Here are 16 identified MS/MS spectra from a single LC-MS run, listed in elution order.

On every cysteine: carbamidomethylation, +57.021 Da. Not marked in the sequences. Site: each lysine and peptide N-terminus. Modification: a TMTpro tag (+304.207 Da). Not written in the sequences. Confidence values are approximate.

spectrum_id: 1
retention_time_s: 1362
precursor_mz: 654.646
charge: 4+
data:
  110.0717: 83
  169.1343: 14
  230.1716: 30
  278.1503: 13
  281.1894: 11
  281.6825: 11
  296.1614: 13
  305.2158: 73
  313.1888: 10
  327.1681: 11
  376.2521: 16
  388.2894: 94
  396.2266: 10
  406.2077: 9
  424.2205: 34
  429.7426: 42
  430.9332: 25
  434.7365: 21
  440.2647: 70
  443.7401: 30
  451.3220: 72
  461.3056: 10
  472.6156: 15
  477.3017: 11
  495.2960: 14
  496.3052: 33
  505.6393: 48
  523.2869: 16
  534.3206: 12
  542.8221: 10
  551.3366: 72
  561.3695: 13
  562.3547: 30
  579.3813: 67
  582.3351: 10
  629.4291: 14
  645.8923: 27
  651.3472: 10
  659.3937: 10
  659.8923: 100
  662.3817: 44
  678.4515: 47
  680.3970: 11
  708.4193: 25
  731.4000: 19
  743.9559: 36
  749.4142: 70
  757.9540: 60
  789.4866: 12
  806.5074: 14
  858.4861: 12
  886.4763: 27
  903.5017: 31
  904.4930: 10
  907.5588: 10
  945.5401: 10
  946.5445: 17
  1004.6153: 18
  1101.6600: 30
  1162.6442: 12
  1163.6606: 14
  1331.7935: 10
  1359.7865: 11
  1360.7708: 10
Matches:
#1 ATGQSHKPVPPTQVQK (0.99)
Intensity explained: 70%
Bond coverage: 15 of 15
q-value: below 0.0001
Precursor neutral mass: 2614.555 Da
Order not fixed by the main ion series: none
Assigned peaks: 110.0717: imm(H), 278.1503: int(PPT-H2O), 281.6825: y2-NH3^2, 296.1614: int(PPT), 305.2158: whole tag, 327.1681: int(PTQ), 376.2521: b1, 424.2205: int(PPTQ), 434.7365: b6-H2O^2, 440.2647: b7^3, 443.7401: b6^2, 451.3220: y1, 472.6156: b8^3, 477.3017: b2, 505.6393: b9^3, 523.2869: int(PPTQV), 534.3206: b3, 542.8221: y7-NH3^2, 551.3366: y7^2, 561.3695: y2-H2O, 562.3547: y2-NH3, 579.3813: y2, 629.4291: int(KPV), 651.3472: int(PPTQVQ), 659.8923: b7^2, 662.3817: b4, 678.4515: y3, 708.4193: b8^2, 731.4000: b5-H2O, 749.4142: b5, 757.9540: b9^2, 789.4866: y4-NH3, 806.5074: y4, 886.4763: b6, 907.5588: y5, 1004.6153: y6, 1101.6600: y7

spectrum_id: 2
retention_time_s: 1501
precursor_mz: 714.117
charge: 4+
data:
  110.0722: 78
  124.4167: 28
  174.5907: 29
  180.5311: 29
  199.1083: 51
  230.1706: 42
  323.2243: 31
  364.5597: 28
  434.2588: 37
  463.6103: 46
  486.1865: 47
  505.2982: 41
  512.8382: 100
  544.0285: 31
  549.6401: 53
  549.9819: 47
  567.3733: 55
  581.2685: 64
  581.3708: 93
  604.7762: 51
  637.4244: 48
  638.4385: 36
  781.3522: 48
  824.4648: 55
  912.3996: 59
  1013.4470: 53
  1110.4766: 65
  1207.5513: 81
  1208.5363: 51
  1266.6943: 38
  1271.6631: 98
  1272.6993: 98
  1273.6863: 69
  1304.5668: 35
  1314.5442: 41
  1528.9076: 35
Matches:
#1 KSISHPESGDPPTMAEGEGYR (0.90)
Intensity explained: 41%
Bond coverage: 8 of 20
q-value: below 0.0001
Precursor neutral mass: 2852.439 Da
Order not fixed by the main ion series: K1-S4, P6-D10, A15-E16, G17-R21
Assigned peaks: 110.0722: imm(H), 486.1865: int(PESGD), 512.8382: b4^2, 549.6401: b10^3, 581.2685: y5, 581.3708: b5^2, 781.3522: y7, 912.3996: y8, 1013.4470: y9, 1110.4766: y10, 1207.5513: y11, 1304.5668: y12-H2O

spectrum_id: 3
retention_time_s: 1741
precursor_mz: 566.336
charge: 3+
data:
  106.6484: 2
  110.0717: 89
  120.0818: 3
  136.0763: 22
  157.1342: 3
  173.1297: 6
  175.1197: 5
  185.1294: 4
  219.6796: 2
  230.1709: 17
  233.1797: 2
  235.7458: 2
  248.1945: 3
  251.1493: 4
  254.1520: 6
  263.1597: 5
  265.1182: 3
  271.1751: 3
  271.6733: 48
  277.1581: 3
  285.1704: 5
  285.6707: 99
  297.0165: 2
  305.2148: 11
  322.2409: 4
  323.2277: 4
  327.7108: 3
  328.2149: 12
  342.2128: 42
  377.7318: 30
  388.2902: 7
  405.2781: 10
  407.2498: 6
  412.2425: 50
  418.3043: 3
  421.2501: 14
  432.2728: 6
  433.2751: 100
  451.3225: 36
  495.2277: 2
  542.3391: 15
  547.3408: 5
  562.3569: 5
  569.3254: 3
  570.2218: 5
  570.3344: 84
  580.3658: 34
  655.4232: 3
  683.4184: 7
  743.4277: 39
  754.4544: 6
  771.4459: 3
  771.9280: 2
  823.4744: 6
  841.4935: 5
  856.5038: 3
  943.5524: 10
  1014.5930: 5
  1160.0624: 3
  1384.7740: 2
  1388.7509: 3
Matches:
#1 QHLASIYEK (0.99)
Intensity explained: 80%
Bond coverage: 8 of 8
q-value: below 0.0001
Precursor neutral mass: 1695.986 Da
Order not fixed by the main ion series: none
Assigned peaks: 110.0717: imm(H), 136.0763: imm(Y), 157.1342: int(LA-CO), 185.1294: int(LA), 251.1493: int(HL), 277.1581: b2-NH3^2, 285.6707: b2^2, 305.2148: whole tag, 342.2128: b3^2, 377.7318: b4^2, 405.2781: a1, 412.2425: b5-H2O^2, 421.2501: b5^2, 433.2751: b1, 451.3225: y1, 542.3391: a2, 562.3569: y2-H2O, 570.3344: b2, 580.3658: y2, 655.4232: a3, 683.4184: b3, 743.4277: y3, 754.4544: b4, 823.4744: b5-H2O, 841.4935: b5, 943.5524: y5, 1014.5930: y6

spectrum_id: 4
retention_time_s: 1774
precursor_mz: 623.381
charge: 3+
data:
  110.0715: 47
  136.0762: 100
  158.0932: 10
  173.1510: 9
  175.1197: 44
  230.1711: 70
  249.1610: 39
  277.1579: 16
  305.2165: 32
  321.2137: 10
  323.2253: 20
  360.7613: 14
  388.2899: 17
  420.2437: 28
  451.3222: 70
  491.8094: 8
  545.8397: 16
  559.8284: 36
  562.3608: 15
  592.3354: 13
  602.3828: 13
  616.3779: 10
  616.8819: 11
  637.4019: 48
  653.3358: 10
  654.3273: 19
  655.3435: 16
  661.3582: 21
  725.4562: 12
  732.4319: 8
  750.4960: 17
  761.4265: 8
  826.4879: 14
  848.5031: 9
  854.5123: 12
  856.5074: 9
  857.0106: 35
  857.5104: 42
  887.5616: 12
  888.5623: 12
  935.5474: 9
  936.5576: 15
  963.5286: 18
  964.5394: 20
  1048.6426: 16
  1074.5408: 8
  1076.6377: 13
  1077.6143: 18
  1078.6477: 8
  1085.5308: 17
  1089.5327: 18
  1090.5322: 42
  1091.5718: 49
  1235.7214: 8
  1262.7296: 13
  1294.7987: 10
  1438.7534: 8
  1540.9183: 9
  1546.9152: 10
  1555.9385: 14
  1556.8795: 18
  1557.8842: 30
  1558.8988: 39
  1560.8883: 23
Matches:
#1 DKEHLWK (0.98)
Intensity explained: 19%
Bond coverage: 4 of 6
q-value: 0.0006
Precursor neutral mass: 1867.121 Da
Order not fixed by the main ion series: K2-H4
Assigned peaks: 110.0715: imm(H), 305.2165: whole tag, 420.2437: b1, 451.3222: y1, 559.8284: b4^2, 637.4019: y2

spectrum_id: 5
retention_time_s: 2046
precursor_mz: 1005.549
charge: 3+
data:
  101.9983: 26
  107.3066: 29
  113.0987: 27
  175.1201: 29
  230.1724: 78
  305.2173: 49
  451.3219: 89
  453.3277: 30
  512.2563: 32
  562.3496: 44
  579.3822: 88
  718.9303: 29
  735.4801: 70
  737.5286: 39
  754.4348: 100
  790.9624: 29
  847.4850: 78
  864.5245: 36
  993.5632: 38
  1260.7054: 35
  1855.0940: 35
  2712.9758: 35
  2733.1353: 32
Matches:
#1 KELGGLGEDANAEEEEGVQK (0.90)
Intensity explained: 59%
Bond coverage: 7 of 19
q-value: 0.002
Precursor neutral mass: 3013.625 Da
Order not fixed by the main ion series: E2-D9, A10-E14, G17-V18
Assigned peaks: 305.2173: whole tag, 451.3219: y1, 562.3496: y2-NH3, 579.3822: y2, 735.4801: y4, 737.5286: b1, 754.4348: b9^2, 847.4850: y5-NH3, 864.5245: y5, 993.5632: y6

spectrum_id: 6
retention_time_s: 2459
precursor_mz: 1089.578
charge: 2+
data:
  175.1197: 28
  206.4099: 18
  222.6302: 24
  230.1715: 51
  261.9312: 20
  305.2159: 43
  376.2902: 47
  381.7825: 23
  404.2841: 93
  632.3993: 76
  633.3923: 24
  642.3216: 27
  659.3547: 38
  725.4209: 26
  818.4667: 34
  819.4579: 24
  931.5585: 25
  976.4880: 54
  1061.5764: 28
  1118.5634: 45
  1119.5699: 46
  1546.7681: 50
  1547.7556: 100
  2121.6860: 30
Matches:
#1 VLDGELEAAPGYPQSTAR (0.90)
Intensity explained: 62%
Bond coverage: 8 of 17
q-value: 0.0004
Precursor neutral mass: 2177.141 Da
Order not fixed by the main ion series: L2-D3, G4-E5, P10-Y12, P13-A17
Assigned peaks: 175.1197: y1, 305.2159: whole tag, 376.2902: a1, 404.2841: b1, 632.3993: b3, 642.3216: y6-NH3, 659.3547: y6, 818.4667: b5, 931.5585: b6, 976.4880: y9, 1118.5634: y11, 1119.5699: y11 M+1, 1546.7681: y15

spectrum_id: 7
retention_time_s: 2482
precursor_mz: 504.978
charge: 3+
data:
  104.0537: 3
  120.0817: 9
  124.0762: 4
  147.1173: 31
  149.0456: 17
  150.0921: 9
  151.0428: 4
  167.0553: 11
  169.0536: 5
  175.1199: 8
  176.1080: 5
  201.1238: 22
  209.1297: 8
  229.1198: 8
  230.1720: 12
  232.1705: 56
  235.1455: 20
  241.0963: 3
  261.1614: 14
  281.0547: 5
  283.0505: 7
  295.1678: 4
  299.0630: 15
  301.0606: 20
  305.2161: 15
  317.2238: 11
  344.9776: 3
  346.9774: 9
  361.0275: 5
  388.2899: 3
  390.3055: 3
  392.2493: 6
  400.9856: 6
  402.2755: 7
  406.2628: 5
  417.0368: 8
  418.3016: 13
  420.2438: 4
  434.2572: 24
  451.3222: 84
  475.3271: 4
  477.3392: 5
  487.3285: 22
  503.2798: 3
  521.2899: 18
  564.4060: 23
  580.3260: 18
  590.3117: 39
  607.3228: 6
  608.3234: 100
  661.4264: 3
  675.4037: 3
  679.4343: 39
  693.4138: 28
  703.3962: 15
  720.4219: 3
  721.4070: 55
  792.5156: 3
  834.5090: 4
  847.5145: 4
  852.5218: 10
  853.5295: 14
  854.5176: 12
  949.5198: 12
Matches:
#1 ESSLIDLK (0.99)
Intensity explained: 54%
Bond coverage: 7 of 7
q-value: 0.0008
Precursor neutral mass: 1511.912 Da
Order not fixed by the main ion series: none
Assigned peaks: 201.1238: int(SL), 229.1198: int(ID), 305.2161: whole tag, 406.2628: a1, 434.2572: b1, 451.3222: y1, 503.2798: b2-H2O, 521.2899: b2, 564.4060: y2, 580.3260: a3, 590.3117: b3-H2O, 608.3234: b3, 661.4264: y3-H2O, 679.4343: y3, 693.4138: a4, 703.3962: b4-H2O, 721.4070: b4, 792.5156: y4, 949.5198: b6

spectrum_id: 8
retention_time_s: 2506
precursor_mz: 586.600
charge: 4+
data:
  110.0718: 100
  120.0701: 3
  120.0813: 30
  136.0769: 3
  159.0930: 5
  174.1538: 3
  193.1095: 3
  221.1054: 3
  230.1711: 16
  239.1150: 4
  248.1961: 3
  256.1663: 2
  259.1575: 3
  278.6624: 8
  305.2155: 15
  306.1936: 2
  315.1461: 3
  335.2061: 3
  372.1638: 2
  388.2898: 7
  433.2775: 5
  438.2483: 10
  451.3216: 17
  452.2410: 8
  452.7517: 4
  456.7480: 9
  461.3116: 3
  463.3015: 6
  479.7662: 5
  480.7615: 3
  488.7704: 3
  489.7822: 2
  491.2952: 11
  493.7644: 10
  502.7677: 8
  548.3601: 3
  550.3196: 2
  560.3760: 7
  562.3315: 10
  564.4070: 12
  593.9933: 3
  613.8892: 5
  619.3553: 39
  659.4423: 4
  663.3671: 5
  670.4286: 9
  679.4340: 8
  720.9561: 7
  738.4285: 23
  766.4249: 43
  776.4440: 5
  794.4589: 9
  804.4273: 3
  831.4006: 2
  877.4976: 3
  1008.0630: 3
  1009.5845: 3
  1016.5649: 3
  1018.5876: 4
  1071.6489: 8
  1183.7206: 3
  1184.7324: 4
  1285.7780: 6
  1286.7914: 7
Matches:
#1 WAGFHTIKDDLK (0.99)
Intensity explained: 70%
Bond coverage: 11 of 11
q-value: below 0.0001
Precursor neutral mass: 2342.371 Da
Order not fixed by the main ion series: none
Assigned peaks: 110.0718: imm(H), 120.0813: imm(F), 159.0930: imm(W), 221.1054: int(HT-H2O), 239.1150: int(HT), 305.2155: whole tag, 451.3216: y1, 452.2410: b5^2, 463.3015: a1, 491.2952: b1, 493.7644: b6-H2O^2, 502.7677: b6^2, 562.3315: b2, 564.4070: y2, 593.9933: b10^3, 613.8892: y5^2, 619.3553: b3, 663.3671: int(KDD), 670.4286: y6^2, 679.4340: y3, 720.9561: y7^2, 738.4285: a4, 766.4249: b4, 776.4440: y4-H2O, 794.4589: y4

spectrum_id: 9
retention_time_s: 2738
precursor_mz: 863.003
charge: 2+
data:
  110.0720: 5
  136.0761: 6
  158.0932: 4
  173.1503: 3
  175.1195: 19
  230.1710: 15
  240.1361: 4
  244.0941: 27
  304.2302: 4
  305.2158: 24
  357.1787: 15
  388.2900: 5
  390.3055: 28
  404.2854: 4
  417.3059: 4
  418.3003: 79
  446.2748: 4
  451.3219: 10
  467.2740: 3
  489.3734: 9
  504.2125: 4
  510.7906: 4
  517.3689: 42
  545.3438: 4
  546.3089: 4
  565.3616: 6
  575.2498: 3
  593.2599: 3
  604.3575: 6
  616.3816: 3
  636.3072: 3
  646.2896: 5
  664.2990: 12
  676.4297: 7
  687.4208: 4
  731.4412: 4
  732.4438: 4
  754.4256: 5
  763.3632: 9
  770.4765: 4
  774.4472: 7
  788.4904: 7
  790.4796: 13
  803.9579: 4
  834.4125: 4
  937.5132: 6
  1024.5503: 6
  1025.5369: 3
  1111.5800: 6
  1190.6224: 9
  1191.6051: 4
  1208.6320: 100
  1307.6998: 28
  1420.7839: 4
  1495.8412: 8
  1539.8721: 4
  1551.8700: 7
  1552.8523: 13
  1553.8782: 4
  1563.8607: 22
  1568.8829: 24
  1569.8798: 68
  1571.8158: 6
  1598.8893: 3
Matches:
#1 LVPSSYSAAVASLR (0.99)
Intensity explained: 53%
Bond coverage: 11 of 13
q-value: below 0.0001
Precursor neutral mass: 1723.991 Da
Order not fixed by the main ion series: A11-L13
Assigned peaks: 136.0761: imm(Y), 158.0932: y1-NH3, 175.1195: y1, 305.2158: whole tag, 390.3055: a1, 418.3003: b1, 446.2748: y4, 489.3734: a2, 517.3689: b2, 545.3438: y5, 593.2599: int(PSSYSA), 616.3816: y6, 687.4208: y7, 770.4765: b5-H2O, 774.4472: y8, 788.4904: b5, 937.5132: y9, 1024.5503: y10, 1111.5800: y11, 1190.6224: y12-H2O, 1191.6051: y12-NH3, 1208.6320: y12, 1307.6998: y13

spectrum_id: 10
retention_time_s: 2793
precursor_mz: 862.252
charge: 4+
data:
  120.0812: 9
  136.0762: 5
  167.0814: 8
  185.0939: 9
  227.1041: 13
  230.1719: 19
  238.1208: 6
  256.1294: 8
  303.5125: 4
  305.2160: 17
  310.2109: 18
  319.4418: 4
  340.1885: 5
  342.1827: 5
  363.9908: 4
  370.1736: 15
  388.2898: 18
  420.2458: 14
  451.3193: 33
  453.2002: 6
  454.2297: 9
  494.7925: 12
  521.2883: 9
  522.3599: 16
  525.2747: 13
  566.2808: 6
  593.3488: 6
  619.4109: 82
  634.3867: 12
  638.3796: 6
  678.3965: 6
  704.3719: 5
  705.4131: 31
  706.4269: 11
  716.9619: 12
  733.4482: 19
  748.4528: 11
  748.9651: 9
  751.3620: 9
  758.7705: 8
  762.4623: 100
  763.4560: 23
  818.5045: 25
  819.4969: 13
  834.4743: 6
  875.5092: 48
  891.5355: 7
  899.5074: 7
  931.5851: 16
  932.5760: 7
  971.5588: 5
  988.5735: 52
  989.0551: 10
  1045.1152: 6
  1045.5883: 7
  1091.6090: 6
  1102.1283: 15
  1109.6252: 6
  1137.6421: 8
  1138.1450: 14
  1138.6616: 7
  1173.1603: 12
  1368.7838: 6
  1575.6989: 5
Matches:
#1 DTIALLCKPEPELNAAIPSANPAK (0.99)
Intensity explained: 72%
Bond coverage: 18 of 23
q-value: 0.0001
Precursor neutral mass: 3444.979 Da
Order not fixed by the main ion series: I3-A4, P9-E10, P11-L13, S19-A20
Assigned peaks: 167.0814: int(PS-H2O), 185.0939: int(PS), 227.1041: int(PE), 238.1208: int(PSA-H2O), 256.1294: int(PSA), 305.2160: whole tag, 310.2109: y3^2, 340.1885: int(PEL), 370.1736: int(PSAN), 420.2458: b1, 451.3193: y1, 453.2002: int(PEPE), 454.2297: int(PELN), 494.7925: y7^2, 521.2883: b2, 522.3599: y2, 566.2808: int(PEPEL), 619.4109: y3, 705.4131: b4, 706.4269: int(LCK), 733.4482: y4, 762.4623: b8^2, 818.5045: b5, 875.5092: b10^2, 891.5355: y6, 931.5851: b6, 971.5588: y7-NH3, 988.5735: y7, 1045.1152: b13^2, 1091.6090: b7, 1102.1283: b14^2, 1137.6421: b15^2, 1138.1450: b15^2 M+1, 1173.1603: b16^2

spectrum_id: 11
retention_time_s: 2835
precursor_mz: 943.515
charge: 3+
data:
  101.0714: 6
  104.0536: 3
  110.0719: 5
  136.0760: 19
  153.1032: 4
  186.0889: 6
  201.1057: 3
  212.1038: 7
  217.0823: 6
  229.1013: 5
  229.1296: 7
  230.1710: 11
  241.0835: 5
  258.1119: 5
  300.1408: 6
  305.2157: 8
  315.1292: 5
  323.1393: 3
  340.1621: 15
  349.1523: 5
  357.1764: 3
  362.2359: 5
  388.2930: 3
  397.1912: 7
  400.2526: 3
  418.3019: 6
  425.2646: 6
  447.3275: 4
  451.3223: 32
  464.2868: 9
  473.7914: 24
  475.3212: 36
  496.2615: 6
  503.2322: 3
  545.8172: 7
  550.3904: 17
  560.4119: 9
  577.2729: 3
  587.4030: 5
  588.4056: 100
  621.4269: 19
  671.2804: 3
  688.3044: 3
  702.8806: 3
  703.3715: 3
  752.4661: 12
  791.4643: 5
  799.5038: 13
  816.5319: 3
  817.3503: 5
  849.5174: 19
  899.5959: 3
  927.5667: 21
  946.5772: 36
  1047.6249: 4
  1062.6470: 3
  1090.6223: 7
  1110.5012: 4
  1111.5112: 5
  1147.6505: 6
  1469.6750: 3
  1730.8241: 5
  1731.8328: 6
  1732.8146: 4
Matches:
#1 GLLPNQYGQEVYDTPPMAVK (0.99)
Intensity explained: 79%
Bond coverage: 14 of 19
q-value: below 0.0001
Precursor neutral mass: 2827.523 Da
Order not fixed by the main ion series: P4-N5, Q9-D13
Assigned peaks: 101.0714: imm(Q), 104.0536: imm(M), 136.0760: imm(Y), 186.0889: int(GQ), 201.1057: int(PM-CO), 212.1038: int(PN), 217.0823: int(DT), 229.1013: int(PM), 258.1119: int(QE), 300.1408: int(PMA), 305.2157: whole tag, 315.1292: int(GQE), 340.1621: int(PNQ), 349.1523: int(QYG), 357.1764: int(QEV), 362.2359: b1, 397.1912: int(PPMA), 425.2646: y5^2, 447.3275: a2, 451.3223: y1, 473.7914: y6^2, 475.3212: b2, 496.2615: int(PPMAV), 550.3904: y2, 560.4119: a3, 588.4056: b3, 621.4269: y3, 688.3044: int(PNQYGQ), 752.4661: y4, 799.5038: b5, 849.5174: y5, 927.5667: b6, 946.5772: y6, 1047.6249: y7, 1090.6223: b7, 1147.6505: b8

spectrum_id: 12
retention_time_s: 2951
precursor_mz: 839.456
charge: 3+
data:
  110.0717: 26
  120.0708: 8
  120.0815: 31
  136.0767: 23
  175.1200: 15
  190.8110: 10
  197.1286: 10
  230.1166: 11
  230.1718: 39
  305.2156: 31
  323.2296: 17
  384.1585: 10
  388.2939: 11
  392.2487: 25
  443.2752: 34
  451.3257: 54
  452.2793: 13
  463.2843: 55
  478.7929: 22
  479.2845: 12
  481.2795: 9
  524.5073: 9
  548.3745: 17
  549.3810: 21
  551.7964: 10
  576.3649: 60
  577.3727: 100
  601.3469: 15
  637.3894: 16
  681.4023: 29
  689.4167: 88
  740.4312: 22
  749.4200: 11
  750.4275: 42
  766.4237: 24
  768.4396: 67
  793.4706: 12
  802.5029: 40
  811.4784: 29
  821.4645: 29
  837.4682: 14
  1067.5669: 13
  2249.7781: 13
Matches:
#1 GDVLITASTGVMTEAEGEK (0.90)
Intensity explained: 24%
Bond coverage: 7 of 18
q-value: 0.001
Precursor neutral mass: 2515.346 Da
Order not fixed by the main ion series: G1-L4, T6-M12, T13-E14, G17-E18
Assigned peaks: 305.2156: whole tag, 451.3257: y1, 637.3894: y3, 689.4167: b4, 766.4237: y4, 802.5029: b5, 837.4682: y5, 1067.5669: y7

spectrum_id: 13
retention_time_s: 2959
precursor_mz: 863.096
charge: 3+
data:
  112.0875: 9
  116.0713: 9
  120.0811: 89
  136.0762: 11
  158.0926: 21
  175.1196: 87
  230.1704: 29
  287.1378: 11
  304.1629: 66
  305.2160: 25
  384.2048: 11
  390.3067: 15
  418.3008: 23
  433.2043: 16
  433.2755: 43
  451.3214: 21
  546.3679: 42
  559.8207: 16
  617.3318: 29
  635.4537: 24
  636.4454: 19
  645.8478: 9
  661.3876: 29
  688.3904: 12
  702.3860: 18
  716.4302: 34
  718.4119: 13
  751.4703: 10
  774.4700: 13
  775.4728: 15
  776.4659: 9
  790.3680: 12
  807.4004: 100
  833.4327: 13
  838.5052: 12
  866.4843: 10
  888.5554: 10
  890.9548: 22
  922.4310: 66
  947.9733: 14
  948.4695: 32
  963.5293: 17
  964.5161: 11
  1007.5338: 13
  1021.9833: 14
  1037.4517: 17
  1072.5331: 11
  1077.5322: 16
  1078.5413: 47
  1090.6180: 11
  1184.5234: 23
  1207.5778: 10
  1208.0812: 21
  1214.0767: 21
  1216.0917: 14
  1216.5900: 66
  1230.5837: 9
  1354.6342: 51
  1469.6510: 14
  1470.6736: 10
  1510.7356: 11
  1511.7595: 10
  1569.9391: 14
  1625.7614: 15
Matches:
#1 QLPFRGDDGIFDDNFIEER (0.99)
Intensity explained: 54%
Bond coverage: 13 of 18
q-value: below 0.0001
Precursor neutral mass: 2586.266 Da
Order not fixed by the main ion series: P3-D7, F15-I16
Assigned peaks: 112.0875: imm(R-NH3), 120.0811: imm(F), 158.0926: y1-NH3, 175.1196: y1, 287.1378: y2-NH3, 304.1629: y2, 305.2160: whole tag, 433.2043: y3, 433.2755: b1, 546.3679: b2, 559.8207: b7^2, 617.3318: b8^2, 645.8478: b9^2, 702.3860: b10^2, 790.3680: y6-NH3, 807.4004: y6, 833.4327: b12^2, 890.9548: b13^2, 922.4310: y7, 947.9733: b14^2, 1037.4517: y8, 1184.5234: y9, 1354.6342: y11, 1469.6510: y12

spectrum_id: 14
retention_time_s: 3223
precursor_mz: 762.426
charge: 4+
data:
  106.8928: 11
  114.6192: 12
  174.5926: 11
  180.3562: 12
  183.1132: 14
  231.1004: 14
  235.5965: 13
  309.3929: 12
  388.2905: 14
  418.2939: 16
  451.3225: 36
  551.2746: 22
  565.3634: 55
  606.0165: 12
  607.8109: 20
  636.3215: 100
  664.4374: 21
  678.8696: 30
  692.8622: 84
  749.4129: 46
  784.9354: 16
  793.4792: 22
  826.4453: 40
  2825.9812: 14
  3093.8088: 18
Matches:
#1 GTHMGPSEIGLLATVGVTEVEVNK (0.90)
Intensity explained: 72%
Bond coverage: 10 of 23
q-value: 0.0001
Precursor neutral mass: 3045.675 Da
Order not fixed by the main ion series: G1-E8, T14-V20
Assigned peaks: 231.1004: int(TE), 451.3225: y1, 551.2746: b8^2, 565.3634: y2, 607.8109: b9^2, 636.3215: b10^2, 664.4374: y3, 692.8622: b11^2, 749.4129: b12^2, 784.9354: b13^2, 793.4792: y4, 826.4453: b14-H2O^2

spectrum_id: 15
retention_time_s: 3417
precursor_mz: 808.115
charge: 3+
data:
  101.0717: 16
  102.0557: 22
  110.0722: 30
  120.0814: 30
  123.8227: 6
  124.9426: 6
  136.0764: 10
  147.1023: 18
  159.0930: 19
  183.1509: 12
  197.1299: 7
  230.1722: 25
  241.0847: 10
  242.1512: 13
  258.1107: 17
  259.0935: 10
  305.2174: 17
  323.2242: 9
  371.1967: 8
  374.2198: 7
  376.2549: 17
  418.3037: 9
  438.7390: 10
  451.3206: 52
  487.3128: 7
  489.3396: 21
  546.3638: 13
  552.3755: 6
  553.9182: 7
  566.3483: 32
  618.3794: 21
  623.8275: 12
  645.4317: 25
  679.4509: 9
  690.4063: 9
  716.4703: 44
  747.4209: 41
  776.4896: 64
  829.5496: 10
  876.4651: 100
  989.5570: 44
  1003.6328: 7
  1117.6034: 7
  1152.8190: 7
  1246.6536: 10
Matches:
#1 AIEEELQEIASEPIDK (0.99)
Intensity explained: 58%
Bond coverage: 11 of 15
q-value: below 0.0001
Precursor neutral mass: 2421.323 Da
Order not fixed by the main ion series: I9-E12, P13-I14
Assigned peaks: 101.0717: imm(Q), 102.0557: imm(E), 241.0847: int(EE-H2O), 242.1512: int(LQ), 258.1107: int(QE), 259.0935: int(EE), 305.2174: whole tag, 376.2549: b1, 451.3206: y1, 489.3396: b2, 566.3483: y2, 618.3794: b3, 747.4209: b4, 776.4896: y4, 876.4651: b5, 989.5570: b6, 1117.6034: b7, 1246.6536: b8

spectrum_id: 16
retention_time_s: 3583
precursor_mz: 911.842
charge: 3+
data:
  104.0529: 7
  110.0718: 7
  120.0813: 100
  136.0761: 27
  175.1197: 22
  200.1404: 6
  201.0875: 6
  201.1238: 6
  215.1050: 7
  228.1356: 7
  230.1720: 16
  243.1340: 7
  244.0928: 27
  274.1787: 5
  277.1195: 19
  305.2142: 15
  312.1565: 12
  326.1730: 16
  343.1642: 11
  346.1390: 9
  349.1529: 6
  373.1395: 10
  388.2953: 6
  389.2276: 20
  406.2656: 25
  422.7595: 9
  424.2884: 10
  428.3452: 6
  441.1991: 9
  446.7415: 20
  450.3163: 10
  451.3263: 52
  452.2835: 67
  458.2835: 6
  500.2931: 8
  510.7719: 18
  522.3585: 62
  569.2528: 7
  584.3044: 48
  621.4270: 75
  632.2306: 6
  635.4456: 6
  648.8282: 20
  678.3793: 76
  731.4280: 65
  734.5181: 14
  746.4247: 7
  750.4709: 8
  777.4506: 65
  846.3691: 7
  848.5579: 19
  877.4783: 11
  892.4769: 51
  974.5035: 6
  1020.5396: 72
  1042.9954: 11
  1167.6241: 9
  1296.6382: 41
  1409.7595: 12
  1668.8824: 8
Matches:
#1 FPEVDQFEIIESFNIVAK (0.99)
Intensity explained: 63%
Bond coverage: 11 of 17
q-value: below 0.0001
Precursor neutral mass: 2732.504 Da
Order not fixed by the main ion series: P2-E3, F7-E8, I9-F13
Assigned peaks: 120.0813: imm(F), 200.1404: int(NI-CO), 215.1050: int(VD), 228.1356: int(NI), 243.1340: int(EI), 244.0928: int(DQ), 277.1195: int(FE), 305.2142: whole tag, 326.1730: int(PEV), 343.1642: int(VDQ), 349.1529: int(SFN), 424.2884: a1, 441.1991: int(PEVD), 451.3263: y1, 452.2835: b1, 522.3585: y2, 621.4270: y3, 678.3793: b3, 734.5181: y4, 777.4506: b4, 848.5579: y5, 892.4769: b5, 1020.5396: b6, 1296.6382: b8

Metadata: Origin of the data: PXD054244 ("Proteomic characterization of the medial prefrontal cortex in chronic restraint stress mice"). Source organism: Mus musculus. Sample details: material: medial prefrontal cortex. Digested with trypsin. The experiment used Orbitrap Fusion Lumos as its mass spectrometer.